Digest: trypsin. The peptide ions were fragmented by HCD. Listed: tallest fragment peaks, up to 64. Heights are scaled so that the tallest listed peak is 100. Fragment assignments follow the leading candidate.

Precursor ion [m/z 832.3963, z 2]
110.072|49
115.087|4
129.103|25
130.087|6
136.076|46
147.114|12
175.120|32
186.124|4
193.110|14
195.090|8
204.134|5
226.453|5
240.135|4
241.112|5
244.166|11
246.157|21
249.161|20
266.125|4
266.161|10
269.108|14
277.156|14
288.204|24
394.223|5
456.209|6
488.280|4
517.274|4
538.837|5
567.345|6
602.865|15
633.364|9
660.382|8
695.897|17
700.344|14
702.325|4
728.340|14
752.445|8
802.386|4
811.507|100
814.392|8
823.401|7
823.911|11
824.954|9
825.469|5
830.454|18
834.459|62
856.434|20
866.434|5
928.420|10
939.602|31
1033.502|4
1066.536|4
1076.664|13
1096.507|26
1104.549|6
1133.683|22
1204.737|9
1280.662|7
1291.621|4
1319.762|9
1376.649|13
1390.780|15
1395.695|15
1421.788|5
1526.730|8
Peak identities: 110.072: imm H | 136.076: imm Y | 175.120: y1 | 1395.695: y13 | 269.108: b2 | 1526.730: y14 | 823.401: prec-H2O²⁺ | 1280.662: y12 | 241.112: a2
Assignment: HMDGSGVNTYTLVNR
Confidence: good, 90%
Not ruled out: none in contention
Modified residues: none
Chemical formula: C69H110N22O24S
Bonds covered: 4 of 14
Precursor neutral mass: 1662.778 Da
Order not fixed by the main ion series: G4-N14